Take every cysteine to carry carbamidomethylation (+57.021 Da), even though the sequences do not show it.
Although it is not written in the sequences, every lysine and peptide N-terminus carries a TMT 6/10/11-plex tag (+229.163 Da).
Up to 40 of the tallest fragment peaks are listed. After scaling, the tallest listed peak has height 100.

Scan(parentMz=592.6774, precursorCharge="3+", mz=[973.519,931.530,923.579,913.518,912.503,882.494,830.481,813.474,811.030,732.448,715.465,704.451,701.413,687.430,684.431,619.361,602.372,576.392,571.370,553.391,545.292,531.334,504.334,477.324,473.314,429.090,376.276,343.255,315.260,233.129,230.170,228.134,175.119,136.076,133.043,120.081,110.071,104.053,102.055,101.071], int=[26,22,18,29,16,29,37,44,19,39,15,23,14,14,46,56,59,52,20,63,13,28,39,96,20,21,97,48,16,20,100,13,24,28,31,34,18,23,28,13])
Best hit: LPLMECVQVTK [99%]
Mods: only the fixed ones | Molecular formula: C73[13C]8H140N16[15N]2O21S2 | Mass error: +0.7 ppm | Share of listed intensity explained: 52% | Cleavages seen: 8 of 10
Fragment annotation: y1 376.276 | y2 477.324 | y3 576.392 | y4 704.451 | b1 343.255 | b3 553.391 | b4 684.431 | b5 813.474 | y4-NH3 687.430 | a1 315.260 | int(VQ) 228.134 | immonium Q 101.071 | immonium E 102.055 | immonium M 104.053 | immonium C(cam) 133.043 | tag ion 230.170

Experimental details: Derived from Rattus norvegicus. Experimental condition: strain: INS-1E; material: cell lysate; medium: Krebs-Ringer bicarbonate HEPES buffer; multiplexed conditions: high glucose 16.7 mM and low glucose 2.5 mM at 5, 30 and 60 min. The protein sample was treated with trypsin for digestion. MS/MS acquired on LTQ Orbitrap Elite.